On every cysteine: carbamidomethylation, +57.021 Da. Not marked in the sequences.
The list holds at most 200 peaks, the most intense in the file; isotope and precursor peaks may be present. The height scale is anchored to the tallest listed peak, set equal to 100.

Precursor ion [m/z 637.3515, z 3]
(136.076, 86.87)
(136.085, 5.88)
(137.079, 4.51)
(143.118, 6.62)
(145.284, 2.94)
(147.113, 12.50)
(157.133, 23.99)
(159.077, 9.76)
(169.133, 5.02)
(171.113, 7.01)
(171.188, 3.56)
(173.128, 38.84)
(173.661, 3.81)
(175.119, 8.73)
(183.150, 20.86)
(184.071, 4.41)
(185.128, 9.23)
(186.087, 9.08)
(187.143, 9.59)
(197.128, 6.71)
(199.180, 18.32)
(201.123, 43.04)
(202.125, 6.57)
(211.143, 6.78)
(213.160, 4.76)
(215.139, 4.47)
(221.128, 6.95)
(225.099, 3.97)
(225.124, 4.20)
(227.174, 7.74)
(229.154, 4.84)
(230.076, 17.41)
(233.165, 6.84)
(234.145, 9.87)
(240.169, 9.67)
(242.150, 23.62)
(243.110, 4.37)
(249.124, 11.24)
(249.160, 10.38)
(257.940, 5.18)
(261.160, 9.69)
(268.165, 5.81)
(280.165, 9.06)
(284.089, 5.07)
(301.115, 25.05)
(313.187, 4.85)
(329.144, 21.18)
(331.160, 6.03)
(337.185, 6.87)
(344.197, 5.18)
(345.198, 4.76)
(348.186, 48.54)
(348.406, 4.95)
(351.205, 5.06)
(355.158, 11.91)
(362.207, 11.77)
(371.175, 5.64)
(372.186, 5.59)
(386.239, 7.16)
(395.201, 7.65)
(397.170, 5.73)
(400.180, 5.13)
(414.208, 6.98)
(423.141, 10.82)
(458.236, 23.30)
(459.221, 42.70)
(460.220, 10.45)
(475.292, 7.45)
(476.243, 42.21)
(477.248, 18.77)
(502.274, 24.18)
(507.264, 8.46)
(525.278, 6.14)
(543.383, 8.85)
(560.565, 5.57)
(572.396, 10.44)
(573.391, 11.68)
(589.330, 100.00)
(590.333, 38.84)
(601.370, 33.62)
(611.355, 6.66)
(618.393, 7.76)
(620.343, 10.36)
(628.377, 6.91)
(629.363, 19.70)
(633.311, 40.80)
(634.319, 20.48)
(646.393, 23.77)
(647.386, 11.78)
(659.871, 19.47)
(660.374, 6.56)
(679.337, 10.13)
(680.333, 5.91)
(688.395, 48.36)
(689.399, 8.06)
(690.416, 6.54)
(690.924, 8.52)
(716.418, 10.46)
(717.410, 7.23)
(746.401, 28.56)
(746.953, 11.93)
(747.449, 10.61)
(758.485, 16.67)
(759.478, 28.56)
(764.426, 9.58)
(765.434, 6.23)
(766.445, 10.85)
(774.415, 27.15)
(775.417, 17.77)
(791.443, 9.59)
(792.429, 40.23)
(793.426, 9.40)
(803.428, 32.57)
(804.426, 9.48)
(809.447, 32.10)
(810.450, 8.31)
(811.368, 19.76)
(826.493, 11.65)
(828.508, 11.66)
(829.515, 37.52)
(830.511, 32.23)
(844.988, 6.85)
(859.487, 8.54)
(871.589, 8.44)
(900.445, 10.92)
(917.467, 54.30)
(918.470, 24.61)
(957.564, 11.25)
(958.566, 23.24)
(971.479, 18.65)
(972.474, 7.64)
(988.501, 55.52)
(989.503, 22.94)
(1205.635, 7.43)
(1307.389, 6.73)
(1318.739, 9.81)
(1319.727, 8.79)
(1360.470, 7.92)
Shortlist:
1. [Carbamyl]-KLTFLYLANDVIQNSK | 99%
Mods: carbamylation on the N-terminus
Elemental formula: C87H140N22O26
Monoisotopic mass: 1909.0309 Da
Precursor error: +0.9 ppm
Share of listed intensity explained: 53%
Cleavages seen: 12 of 15
Precursor neutral mass: 1909.033 Da
Explained peaks: 136.076 immonium Y, 137.079 immonium Y 13C, 147.113 y1, 157.133 int LA-CO, 185.128 int LA, 186.087 int AN, 187.143 int LT-CO, 197.128 int LT-H2O, 213.160 int VI, 215.139 int LT, 221.128 int TF-CO, 230.076 int ND, 233.165 int FL-CO, 234.145 y2, 242.150 int IQ, 243.110 int QN, 249.124 int TF, 261.160 int FL, 268.165 b2-NH3, 301.115 int AND, 329.144 int NDV, 331.160 y3-NH3, 344.197 int LTF-H2O, 348.186 y3, 362.207 int LTF, 386.239 b3, 400.180 int ANDV, 458.236 y4-H2O, 459.221 y4-NH3, 460.220 y4-NH3 13C, 475.292 int LTFL, 476.243 y4, 477.248 y4 13C, 589.330 y5, 590.333 y5 13C, 618.393 a5, 628.377 b5-H2O, 629.363 b5-NH3, 646.393 b5, 688.395 y6, 689.399 y6 13C, 791.443 b6-H2O, 792.429 b6-NH3, 793.426 b6-NH3 13C, 803.428 y7, 804.426 y7 13C, 809.447 b6, 810.450 b6 13C, 900.445 y8-NH3, 917.467 y8, 918.470 y8 13C, 971.479 y9-NH3, 972.474 y9-NH3 13C, 988.501 y9, 989.503 y9 13C

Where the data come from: The sample material stems from Homo sapiens. Recorded for this sample: strain: LoVo. The protease used was trypsin. Ion dissociation was performed by HCD.